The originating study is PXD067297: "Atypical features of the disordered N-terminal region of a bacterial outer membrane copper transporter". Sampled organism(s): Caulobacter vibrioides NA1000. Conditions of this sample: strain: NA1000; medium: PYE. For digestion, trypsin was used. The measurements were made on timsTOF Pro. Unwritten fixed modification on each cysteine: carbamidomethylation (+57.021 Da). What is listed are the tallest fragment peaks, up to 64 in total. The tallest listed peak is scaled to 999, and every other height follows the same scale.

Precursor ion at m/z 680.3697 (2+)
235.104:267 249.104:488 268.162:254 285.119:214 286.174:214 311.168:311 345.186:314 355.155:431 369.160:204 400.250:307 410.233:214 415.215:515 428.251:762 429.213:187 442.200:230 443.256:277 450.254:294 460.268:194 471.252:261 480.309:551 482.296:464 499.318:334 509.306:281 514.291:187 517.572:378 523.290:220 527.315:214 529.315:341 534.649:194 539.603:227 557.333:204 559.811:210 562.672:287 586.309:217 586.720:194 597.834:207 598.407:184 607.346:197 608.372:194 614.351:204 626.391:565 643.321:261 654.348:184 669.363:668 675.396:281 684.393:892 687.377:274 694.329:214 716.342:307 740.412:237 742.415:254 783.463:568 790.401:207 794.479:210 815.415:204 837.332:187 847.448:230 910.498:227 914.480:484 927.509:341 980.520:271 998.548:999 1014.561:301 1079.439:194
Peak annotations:
998.548,b11
428.251,b5
626.391,b7
415.215,y4-H2O
249.104,y2
914.480,y9-H2O
927.509,b10
499.318,a6
311.168,b4-H2O
716.342,y7-H2O
509.306,b6-H2O
268.162,internal ALT-H2O
286.174,internal ALT
410.233,b5-H2O
527.315,b6
815.415,y8-H2O
608.372,b7-H2O
514.291,y5-H2O
Putative IDs:
1. AGSLVVVDSVALTE (prob. 0.90)
Modifications: none | Molecular formula: C59H102N14O22 | Precursor mass error: -3.3 ppm | Intensity explained: 34% | Bond coverage: 6 of 13 | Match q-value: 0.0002 | Species: Caulobacter vibrioides | Neutral mass: 1358.725 Da | Specificity: one end was not made by the enzyme | Order not fixed by the main ion series: A1-V5, D8-V10, T13-E14